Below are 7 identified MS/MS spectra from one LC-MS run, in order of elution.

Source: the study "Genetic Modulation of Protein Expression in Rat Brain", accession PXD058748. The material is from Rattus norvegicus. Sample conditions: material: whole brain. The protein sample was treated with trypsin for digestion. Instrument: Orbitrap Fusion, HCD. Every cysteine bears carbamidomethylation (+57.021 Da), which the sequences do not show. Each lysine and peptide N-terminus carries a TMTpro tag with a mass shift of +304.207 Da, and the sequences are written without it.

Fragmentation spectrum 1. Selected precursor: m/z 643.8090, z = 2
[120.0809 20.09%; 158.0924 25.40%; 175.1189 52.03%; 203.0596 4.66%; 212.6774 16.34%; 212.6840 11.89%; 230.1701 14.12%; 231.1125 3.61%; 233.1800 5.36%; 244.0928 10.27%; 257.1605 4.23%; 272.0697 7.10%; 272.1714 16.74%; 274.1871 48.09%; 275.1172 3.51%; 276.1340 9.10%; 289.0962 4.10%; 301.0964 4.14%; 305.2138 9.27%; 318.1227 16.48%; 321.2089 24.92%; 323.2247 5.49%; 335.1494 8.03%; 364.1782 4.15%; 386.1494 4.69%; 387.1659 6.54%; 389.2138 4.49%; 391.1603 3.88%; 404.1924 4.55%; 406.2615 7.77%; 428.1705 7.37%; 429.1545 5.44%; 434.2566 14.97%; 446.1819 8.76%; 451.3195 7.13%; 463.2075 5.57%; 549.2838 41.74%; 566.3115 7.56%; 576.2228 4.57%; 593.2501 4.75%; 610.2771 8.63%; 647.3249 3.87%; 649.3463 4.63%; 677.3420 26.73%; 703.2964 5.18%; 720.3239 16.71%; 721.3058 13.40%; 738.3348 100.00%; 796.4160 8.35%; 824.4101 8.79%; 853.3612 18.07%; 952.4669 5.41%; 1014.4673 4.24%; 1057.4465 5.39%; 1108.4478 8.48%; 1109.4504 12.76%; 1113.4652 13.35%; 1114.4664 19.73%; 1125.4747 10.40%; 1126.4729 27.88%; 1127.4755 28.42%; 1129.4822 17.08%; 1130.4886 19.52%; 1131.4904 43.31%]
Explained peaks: y1 = 175.1189, y2 = 335.1494, y3 = 463.2075, y4 = 610.2771, y5 = 738.3348, y6 = 853.3612, b1 = 434.2566, b2 = 549.2838, b3 = 677.3420, b4 = 824.4101, b5 = 952.4669, y1-17 = 158.0924, y2-17 = 318.1227, y3-17 = 446.1819, y4-17 = 593.2501, y5-17 = 721.3058, a1 = 406.2615, a3 = 649.3463, a4 = 796.4160, int DQ = 244.0928, int QF = 276.1340, int QC = 289.0962, int DQF = 391.1603, int QFQ = 404.1924, immonium F = 120.0809, intact tag = 305.2138
Best hit: EDQFQCR [secure, 99%]
Bonds covered: 6 of 6
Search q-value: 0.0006
Residues whose order the peaks leave open: none

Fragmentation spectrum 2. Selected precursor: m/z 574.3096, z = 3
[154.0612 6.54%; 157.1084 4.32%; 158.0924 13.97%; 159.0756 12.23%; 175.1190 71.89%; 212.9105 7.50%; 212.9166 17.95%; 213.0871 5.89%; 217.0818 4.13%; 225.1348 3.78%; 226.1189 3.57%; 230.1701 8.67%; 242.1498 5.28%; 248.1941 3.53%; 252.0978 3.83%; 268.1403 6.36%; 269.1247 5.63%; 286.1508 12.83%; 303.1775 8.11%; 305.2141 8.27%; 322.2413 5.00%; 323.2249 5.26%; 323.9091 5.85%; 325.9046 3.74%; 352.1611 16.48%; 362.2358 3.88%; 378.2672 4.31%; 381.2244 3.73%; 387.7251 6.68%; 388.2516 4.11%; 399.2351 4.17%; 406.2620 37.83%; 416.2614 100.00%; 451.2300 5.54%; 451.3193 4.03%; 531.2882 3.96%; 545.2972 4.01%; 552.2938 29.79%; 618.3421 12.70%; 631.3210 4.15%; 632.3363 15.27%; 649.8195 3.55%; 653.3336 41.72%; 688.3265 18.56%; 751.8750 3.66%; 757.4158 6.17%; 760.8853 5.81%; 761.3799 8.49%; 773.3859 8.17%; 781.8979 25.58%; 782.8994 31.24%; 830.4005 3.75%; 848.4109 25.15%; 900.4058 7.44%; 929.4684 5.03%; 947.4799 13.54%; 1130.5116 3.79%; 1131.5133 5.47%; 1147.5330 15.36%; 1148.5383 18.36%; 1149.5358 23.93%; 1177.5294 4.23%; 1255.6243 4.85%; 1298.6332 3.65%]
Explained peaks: y1 = 175.1190, y2 = 303.1775, y3 = 416.2614, y4 = 531.2882, y5 = 632.3363, y6 = 761.3799, y7 = 848.4109, y8 = 947.4799, y9^2 = 552.2938, b1 = 406.2620, b3 = 618.3421, b4^2 = 387.7251, b7^2 = 545.2972, b9^2 = 653.3336, y1-18 = 157.1084, y1-17 = 158.0924, y2-17 = 286.1508, y3-17 = 399.2351, y7-18 = 830.4005, y8-18 = 929.4684, y11-17 = 1298.6332, y11-17^2 = 649.8195, b4-17 = 757.4158, a1 = 378.2672, int PD = 213.0871, int SE = 217.0818, int IQ = 242.1498, intact tag = 305.2141
Best hit: TPDRVSETDIQR [secure, 99%]
Bonds covered: 10 of 11
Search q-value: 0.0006
Protein: Neuroendocrine protein 7B2 (Scg5, P27682)
Residues whose order the peaks leave open: P2-D3

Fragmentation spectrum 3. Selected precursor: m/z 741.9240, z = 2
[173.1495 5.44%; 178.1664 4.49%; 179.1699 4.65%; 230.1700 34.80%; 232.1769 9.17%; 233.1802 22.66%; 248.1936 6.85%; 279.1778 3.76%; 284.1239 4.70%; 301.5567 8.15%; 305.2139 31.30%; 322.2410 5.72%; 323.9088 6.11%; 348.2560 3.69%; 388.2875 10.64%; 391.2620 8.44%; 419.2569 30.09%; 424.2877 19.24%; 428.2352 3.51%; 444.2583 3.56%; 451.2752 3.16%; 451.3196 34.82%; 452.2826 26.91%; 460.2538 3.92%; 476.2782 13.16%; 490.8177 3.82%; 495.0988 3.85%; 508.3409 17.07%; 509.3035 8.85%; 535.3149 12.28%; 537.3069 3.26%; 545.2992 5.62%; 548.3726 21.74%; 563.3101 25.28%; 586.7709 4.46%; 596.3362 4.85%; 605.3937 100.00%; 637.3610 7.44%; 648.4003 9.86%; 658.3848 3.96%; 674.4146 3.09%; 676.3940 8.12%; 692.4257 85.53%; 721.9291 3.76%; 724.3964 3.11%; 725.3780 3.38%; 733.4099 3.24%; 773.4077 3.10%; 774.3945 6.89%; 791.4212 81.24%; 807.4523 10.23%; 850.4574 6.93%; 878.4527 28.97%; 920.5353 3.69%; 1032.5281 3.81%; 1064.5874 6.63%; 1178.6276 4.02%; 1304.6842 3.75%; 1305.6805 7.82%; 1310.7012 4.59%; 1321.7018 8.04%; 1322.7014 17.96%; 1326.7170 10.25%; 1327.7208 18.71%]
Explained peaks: y1 = 451.3196, y2 = 508.3409, y3 = 605.3937, y4 = 692.4257, y5 = 807.4523, y6 = 920.5353, y8 = 1064.5874, b1 = 419.2569, b2 = 476.2782, b3 = 563.3101, b4 = 676.3940, b5 = 791.4212, b6 = 878.4527, b8 = 1032.5281, y4-18 = 674.4146, b3-18 = 545.2992, b4-18 = 658.3848, b5-18 = 773.4077, b5-17 = 774.3945, a1 = 391.2620, a3 = 535.3149, a4 = 648.4003, a6 = 850.4574, precursor-17^2 = 733.4099, intact tag = 305.2139
Best hit: NGSLDSPGK [secure, 99%]
Bonds covered: 8 of 8
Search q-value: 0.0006
Protein: Nuclear migration protein nudC (Nudc, Q63525)
Residues whose order the peaks leave open: none

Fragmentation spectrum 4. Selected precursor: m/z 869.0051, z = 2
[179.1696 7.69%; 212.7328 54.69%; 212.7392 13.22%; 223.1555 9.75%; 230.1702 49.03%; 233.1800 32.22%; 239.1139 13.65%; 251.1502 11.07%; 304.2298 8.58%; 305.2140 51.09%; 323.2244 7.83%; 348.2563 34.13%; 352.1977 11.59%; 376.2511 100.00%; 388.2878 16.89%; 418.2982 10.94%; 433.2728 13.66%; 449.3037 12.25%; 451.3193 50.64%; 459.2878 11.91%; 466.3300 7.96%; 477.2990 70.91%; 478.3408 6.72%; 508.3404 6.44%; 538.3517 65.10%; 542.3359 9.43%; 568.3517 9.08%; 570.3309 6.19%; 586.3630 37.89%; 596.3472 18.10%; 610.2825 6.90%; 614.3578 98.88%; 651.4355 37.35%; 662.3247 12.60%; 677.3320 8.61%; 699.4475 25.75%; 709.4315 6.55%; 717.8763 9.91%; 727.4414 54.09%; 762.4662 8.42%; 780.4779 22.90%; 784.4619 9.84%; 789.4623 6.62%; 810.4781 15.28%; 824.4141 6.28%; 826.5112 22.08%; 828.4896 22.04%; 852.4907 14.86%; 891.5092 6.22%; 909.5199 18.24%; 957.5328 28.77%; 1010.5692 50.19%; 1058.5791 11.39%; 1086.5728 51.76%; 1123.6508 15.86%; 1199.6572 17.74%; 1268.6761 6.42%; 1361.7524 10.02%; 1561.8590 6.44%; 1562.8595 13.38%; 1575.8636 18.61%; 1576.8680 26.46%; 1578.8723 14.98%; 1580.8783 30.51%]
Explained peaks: y1 = 451.3193, y2 = 538.3517, y3 = 651.4355, y4 = 780.4779, y5 = 909.5199, y6 = 1010.5692, y7 = 1123.6508, y9 = 1361.7524, b1 = 376.2511, b2 = 477.2990, b3 = 614.3578, b4 = 727.4414, b5 = 828.4896, b6 = 957.5328, b7 = 1086.5728, b8 = 1199.6572, y4-18 = 762.4662, y5-18 = 891.5092, b2-18 = 459.2878, b3-18 = 596.3472, b4-18 = 709.4315, b5-18 = 810.4781, b9-18 = 1268.6761, a1 = 348.2563, a2 = 449.3037, a3 = 586.3630, a4 = 699.4475, a7 = 1058.5791, int HL-28 = 223.1555, int TH = 239.1139, int HL = 251.1502, int THL = 352.1977, intact tag = 305.2140
Best hit: ATHLTEELSK [secure, 99%]
Bonds covered: 9 of 9
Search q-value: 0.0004
Protein: Early endosome antigen 1 (Eea1, A0A8I6AIN6)
Residues whose order the peaks leave open: none

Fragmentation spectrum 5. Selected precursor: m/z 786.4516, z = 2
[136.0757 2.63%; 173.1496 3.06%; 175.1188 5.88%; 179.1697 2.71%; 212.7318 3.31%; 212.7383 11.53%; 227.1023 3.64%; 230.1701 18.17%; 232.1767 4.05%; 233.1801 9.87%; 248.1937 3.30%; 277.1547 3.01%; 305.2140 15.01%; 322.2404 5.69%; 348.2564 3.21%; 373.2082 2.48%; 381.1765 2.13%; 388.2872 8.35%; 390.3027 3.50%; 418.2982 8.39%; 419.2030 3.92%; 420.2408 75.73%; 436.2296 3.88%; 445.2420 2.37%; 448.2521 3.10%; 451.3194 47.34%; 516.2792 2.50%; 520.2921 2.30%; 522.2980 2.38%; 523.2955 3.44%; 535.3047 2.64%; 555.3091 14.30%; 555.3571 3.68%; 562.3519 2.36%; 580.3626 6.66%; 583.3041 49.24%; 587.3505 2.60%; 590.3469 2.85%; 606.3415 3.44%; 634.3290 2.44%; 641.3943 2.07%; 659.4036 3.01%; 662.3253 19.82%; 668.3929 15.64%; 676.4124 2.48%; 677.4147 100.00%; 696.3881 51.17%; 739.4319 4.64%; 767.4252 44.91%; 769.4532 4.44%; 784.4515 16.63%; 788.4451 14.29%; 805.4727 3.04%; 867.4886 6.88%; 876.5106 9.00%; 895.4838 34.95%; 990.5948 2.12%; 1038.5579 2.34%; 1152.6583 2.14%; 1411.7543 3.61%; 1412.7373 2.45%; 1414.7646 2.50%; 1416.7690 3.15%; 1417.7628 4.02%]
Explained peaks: y1 = 451.3194, y2 = 580.3626, y3 = 677.4147, y4 = 805.4727, y5 = 876.5106, y7 = 1152.6583, b1 = 420.2408, b2 = 583.3041, b3 = 696.3881, b4 = 767.4252, b5 = 895.4838, y2-18 = 562.3519, y3-18 = 659.4036, y4-17 = 788.4451, a2 = 555.3091, a3 = 668.3929, a4 = 739.4319, a5 = 867.4886, int PE = 227.1023, int YL = 277.1547, immonium Y = 136.0757, intact tag = 305.2140
Best hit: DYLAQPEK [secure, 99%]
Bonds covered: 7 of 7
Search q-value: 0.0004
Protein: NAD-capped RNA hydrolase NUDT12 (Nudt12, A6JR91)
Residues whose order the peaks leave open: none

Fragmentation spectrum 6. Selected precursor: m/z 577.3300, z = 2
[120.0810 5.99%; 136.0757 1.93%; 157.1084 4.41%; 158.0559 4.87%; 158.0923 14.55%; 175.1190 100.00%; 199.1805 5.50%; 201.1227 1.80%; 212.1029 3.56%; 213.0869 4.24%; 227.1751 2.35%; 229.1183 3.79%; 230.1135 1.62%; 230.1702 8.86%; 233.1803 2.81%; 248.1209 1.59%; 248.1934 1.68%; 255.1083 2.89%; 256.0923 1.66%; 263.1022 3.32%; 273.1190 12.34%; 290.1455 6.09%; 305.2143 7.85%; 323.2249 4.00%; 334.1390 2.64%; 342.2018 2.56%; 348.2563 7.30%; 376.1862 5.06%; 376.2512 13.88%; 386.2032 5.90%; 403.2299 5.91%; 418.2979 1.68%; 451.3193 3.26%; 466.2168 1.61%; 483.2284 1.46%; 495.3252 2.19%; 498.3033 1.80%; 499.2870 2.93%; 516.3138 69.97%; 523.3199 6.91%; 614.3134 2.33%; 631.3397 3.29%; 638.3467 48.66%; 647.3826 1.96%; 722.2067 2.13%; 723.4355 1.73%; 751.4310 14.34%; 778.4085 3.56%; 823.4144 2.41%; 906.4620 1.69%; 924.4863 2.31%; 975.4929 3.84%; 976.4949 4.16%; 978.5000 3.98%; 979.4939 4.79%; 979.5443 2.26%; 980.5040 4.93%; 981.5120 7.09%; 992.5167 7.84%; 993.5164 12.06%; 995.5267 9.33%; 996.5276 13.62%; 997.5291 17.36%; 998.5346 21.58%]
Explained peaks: y1 = 175.1190, y2 = 290.1455, y3 = 403.2299, y4 = 516.3138, y5 = 631.3397, y6 = 778.4085, b1 = 376.2512, b2 = 523.3199, b3 = 638.3467, b4 = 751.4310, b6 = 979.5443, y1-18 = 157.1084, y1-17 = 158.0923, y2-17 = 273.1190, y3-17 = 386.2032, y4-18 = 498.3033, y4-17 = 499.2870, y5-17 = 614.3134, a1 = 348.2563, a2 = 495.3252, a4 = 723.4355, int II-28 = 199.1805, int DI-28 = 201.1227, int II = 227.1751, int DI = 229.1183, int FD = 263.1022, int DII = 342.2018, int FDI = 376.1862, immonium F = 120.0810, intact tag = 305.2143
Best hit: AFDIIDR [secure, 99%]
Bonds covered: 6 of 6
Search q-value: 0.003
Protein: Nuclear pore complex protein Nup93 (Nup93, Q66HC5)
Residues whose order the peaks leave open: none

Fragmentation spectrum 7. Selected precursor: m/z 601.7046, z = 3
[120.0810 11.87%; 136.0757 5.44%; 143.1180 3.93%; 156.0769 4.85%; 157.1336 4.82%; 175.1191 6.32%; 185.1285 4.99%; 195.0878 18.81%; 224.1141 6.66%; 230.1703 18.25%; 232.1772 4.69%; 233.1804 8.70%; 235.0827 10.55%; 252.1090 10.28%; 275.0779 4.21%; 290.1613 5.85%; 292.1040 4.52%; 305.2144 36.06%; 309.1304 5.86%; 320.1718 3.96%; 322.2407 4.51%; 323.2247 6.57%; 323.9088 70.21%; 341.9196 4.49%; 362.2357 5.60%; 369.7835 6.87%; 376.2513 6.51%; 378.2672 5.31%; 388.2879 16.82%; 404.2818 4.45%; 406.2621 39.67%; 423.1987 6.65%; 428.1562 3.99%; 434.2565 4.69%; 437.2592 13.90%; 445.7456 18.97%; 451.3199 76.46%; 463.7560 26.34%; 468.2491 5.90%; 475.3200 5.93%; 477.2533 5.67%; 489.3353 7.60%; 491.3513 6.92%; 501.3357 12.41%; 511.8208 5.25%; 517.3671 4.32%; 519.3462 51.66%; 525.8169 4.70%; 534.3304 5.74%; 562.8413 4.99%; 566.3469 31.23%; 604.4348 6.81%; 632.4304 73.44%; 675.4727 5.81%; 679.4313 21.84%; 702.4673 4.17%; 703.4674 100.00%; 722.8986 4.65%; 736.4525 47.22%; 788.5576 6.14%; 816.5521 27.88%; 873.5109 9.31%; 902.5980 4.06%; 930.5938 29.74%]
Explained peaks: y1 = 451.3199, y2 = 566.3469, y3 = 679.4313, y4 = 736.4525, y5 = 873.5109, y5^2 = 437.2592, b1 = 406.2621, b2 = 519.3462, b3 = 632.4304, b4 = 703.4674, b5 = 816.5521, b6 = 930.5938, b7^2 = 534.3304, b8^2 = 562.8413, b2-18 = 501.3357, b7-17^2 = 525.8169, a1 = 378.2672, a2 = 491.3513, a3 = 604.4348, a4 = 675.4727, a5 = 788.5576, a6 = 902.5980, int LA-28 = 157.1336, int LA = 185.1285, int HG = 195.0878, int NH-28 = 224.1141, int NH = 252.1090, int NHG = 309.1304, int HGLD = 423.1987, intact tag = 305.2144
Best hit: TILALNHGLDK [secure, 99%]
Bonds covered: 10 of 10
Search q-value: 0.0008
Residues whose order the peaks leave open: none